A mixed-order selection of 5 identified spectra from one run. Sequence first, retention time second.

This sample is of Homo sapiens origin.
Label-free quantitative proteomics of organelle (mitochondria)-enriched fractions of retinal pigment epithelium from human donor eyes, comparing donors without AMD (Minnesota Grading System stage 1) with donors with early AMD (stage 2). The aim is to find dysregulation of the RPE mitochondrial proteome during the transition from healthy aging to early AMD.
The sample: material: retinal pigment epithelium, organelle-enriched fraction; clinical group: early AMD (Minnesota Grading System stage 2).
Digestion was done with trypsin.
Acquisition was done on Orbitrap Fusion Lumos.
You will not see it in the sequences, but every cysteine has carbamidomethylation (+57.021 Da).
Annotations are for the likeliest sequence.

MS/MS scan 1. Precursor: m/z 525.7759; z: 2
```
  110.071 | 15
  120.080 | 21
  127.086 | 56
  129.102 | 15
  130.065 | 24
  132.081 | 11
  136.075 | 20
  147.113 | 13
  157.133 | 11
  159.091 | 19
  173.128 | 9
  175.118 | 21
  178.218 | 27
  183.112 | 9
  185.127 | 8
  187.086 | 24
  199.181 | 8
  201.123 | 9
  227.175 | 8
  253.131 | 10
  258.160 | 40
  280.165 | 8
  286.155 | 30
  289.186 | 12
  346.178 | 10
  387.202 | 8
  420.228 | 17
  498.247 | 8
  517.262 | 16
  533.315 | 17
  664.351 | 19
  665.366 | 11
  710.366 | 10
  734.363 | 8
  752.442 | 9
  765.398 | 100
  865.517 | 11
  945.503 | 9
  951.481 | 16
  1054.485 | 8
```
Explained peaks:
m/z 765.398: y7
m/z 258.160: a2
m/z 286.155: b2
m/z 664.351: y6
m/z 159.091: imm. W
m/z 420.228: y4
m/z 533.315: y5
m/z 951.481: y8
m/z 517.262: precursor-17^2
m/z 129.102: y1-18
m/z 147.113: y1
m/z 289.186: y3
m/z 346.178: internal-TML
m/z 201.123: y2-17
m/z 387.202: b3
Leading candidate: VWTMLMAAK
Certainty: almost certain, 99%
Other candidates: none close
Recorded at 84.6 min

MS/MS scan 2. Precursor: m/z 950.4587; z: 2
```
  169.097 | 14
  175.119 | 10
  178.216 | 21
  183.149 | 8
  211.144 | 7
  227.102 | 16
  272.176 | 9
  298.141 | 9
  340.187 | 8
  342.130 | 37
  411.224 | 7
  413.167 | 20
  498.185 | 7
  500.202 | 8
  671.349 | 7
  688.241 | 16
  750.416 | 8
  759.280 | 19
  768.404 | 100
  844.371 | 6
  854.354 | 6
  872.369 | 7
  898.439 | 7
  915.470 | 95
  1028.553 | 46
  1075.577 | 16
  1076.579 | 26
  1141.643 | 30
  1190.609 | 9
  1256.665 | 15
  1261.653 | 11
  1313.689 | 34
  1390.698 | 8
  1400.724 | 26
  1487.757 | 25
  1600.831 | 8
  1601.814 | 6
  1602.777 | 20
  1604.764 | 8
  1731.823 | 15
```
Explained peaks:
m/z 768.404: y6
m/z 915.470: y7
m/z 1028.553: y8
m/z 342.130: internal-PED
m/z 1313.689: y11
m/z 1141.643: y9
m/z 1400.724: y12
m/z 1487.757: y13
m/z 1602.777: y14
m/z 413.167: b4
m/z 759.280: b8
m/z 227.102: internal-PE
m/z 1731.823: y15
m/z 1256.665: y10
m/z 169.097: b2
m/z 175.119: y1
m/z 298.141: b3
m/z 500.202: b5
m/z 898.439: y7-17
m/z 872.369: b9
m/z 671.349: y5
m/z 854.354: b9-18
m/z 844.371: a9
Leading candidate: APEDSSGDLIFPSYFVR
Certainty: almost certain, 99%
Other candidates: none close
Recorded at 129.5 min

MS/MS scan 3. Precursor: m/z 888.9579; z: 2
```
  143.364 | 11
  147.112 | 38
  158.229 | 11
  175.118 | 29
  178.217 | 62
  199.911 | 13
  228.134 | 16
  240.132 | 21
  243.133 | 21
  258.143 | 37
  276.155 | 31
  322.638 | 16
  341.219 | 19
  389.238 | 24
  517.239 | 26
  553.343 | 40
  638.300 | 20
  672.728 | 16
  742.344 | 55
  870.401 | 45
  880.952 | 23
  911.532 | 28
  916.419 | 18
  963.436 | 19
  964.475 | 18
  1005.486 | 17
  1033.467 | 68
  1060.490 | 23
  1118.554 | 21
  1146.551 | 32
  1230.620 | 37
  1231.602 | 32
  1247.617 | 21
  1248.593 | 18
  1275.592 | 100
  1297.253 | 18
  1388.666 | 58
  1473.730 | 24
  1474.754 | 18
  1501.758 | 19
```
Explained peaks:
m/z 1275.592: b10
m/z 1033.467: b8
m/z 1388.666: b11
m/z 742.344: b6
m/z 870.401: b7
m/z 147.112: y1
m/z 258.143: y2-18
m/z 1146.551: b9
m/z 276.155: y2
m/z 517.239: b8^2
m/z 389.238: y3
m/z 1247.617: y10-17
m/z 243.133: internal-LE
m/z 1118.554: a9
m/z 638.300: b10^2
m/z 1501.758: b12
m/z 228.134: internal-LN
Leading candidate: RDQLNDQYLELLEK
Certainty: almost certain, 99%
Other candidates: none close
Recorded at 86.9 min

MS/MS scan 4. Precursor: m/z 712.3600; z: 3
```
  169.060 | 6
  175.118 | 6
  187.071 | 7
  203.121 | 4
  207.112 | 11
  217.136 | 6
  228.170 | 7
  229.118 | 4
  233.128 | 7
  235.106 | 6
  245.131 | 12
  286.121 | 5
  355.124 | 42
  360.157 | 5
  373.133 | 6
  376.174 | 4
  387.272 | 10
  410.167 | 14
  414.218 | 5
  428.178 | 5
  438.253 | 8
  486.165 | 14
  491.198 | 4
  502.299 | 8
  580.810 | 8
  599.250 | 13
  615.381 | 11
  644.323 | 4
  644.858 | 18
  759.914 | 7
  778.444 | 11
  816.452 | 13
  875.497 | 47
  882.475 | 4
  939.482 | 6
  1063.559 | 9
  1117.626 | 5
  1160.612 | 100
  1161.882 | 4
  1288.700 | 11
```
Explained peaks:
m/z 1160.612: y10
m/z 875.497: y7
m/z 355.124: b4-18
m/z 644.858: y11^2
m/z 486.165: b5-18
m/z 599.250: b6-18
m/z 816.452: y14^2
m/z 245.131: internal-ML
m/z 778.444: y6
m/z 1288.700: y11
m/z 615.381: y5
m/z 387.272: y3
m/z 1063.559: y9
m/z 580.810: y10^2
m/z 438.253: y7^2
m/z 502.299: y4
m/z 228.170: internal-VK
m/z 759.914: y13^2
m/z 187.071: b2
m/z 175.118: y1
m/z 939.482: y16^2
m/z 169.060: b2-18
m/z 373.133: b4
m/z 217.136: internal-ML-28
m/z 414.218: internal-KPGM
m/z 286.121: internal-PGM
m/z 360.157: internal-DML
m/z 229.118: internal-LD
m/z 376.174: internal-MLM
m/z 491.198: internal-DMLM
Leading candidate: EGADMLMVKPGMPYLDIVR
Certainty: almost certain, 99%
Other candidates: none close
Recorded at 125.8 min

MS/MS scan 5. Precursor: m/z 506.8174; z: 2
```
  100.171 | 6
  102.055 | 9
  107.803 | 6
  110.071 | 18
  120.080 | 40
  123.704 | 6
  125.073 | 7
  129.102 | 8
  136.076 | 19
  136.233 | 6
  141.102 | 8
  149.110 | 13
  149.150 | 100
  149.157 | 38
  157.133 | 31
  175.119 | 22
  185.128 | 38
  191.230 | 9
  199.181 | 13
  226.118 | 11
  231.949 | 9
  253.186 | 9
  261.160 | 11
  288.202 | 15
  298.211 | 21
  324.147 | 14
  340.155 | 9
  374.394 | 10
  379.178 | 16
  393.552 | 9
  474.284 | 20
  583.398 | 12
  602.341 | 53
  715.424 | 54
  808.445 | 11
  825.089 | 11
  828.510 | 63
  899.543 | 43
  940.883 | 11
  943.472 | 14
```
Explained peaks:
m/z 828.510: y6
m/z 715.424: y5
m/z 602.341: y4
m/z 899.543: y7
m/z 185.128: b2
m/z 157.133: a2
m/z 175.119: y1
m/z 298.211: b3
m/z 474.284: y3
m/z 288.202: y2
Leading candidate: LALLQWIR
Certainty: almost certain, 99%
Other candidates: none close
Recorded at 126.7 min